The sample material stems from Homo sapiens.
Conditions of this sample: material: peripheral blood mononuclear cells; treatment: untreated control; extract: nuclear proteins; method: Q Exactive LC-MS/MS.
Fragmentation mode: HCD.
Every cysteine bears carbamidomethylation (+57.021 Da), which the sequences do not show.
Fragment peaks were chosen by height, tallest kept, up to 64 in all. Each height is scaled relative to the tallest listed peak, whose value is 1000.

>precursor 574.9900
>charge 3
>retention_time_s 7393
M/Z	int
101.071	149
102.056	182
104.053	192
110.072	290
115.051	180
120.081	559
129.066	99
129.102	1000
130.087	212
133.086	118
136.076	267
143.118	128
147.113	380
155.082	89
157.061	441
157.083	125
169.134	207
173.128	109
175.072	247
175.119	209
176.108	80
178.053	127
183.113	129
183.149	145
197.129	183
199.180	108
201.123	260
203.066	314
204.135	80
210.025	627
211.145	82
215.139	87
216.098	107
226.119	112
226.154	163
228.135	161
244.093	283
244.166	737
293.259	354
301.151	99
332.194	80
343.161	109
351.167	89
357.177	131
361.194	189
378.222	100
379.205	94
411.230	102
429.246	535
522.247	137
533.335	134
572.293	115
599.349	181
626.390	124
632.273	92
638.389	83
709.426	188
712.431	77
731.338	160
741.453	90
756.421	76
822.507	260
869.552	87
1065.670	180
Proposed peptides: {"SDLNEVPVKELAALPK": "probable, 90%"}
Mods: none
Formula: C77H131N19O25
Calculated mass: 1721.9564 Da
Taxon: Homo sapiens
Measured neutral mass: 1721.948 Da
Interpreted peaks: immonium E 102.056 | y1-H2O 129.102 | y1-NH3 130.087 | y1 147.113 | a2 175.072 | b2 203.066 | y2-H2O 226.154 | y2 244.166 | y10²⁺ 533.335 | y12-H2O²⁺ 638.389 | y7 741.453 | y8 869.552 | y10 1065.670